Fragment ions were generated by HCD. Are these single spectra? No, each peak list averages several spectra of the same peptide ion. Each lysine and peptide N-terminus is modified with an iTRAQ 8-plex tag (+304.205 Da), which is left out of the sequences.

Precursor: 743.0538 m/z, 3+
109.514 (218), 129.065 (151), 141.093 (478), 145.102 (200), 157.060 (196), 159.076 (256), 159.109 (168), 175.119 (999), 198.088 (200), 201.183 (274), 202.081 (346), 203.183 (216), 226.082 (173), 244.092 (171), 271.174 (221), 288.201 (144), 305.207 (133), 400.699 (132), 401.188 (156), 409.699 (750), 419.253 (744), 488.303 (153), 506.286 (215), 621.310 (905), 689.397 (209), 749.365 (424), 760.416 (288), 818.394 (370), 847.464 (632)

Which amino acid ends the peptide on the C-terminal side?
R, that is, arginine.

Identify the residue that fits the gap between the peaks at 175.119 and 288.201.
The spacing of 113.082 matches leucine or isoleucine (L/I), whose residue mass is 113.084.

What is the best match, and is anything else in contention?
NSDQSASSSVLSASNSLLR [99%]

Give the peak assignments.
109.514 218 n/a
129.065 151 n/a
141.093 478 n/a
145.102 200 n/a
157.060 196 n/a
159.076 256 int(SA)
159.109 168 n/a
175.119 999 y1
198.088 200 n/a
201.183 274 n/a
202.081 346 int(SN)
203.183 216 n/a
226.082 173 n/a
244.092 171 int(DQ)
271.174 221 y2-NH3
288.201 144 y2
305.207 133 whole tag
400.699 132 n/a
401.188 156 n/a
409.699 750 n/a
419.253 744 b1
488.303 153 y4
506.286 215 b2
621.310 905 b3
689.397 209 y6
749.365 424 b4
760.416 288 y7
818.394 370 b5-H2O
847.464 632 y8

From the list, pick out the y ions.
y1, y2, y4, y6, y7 and y8.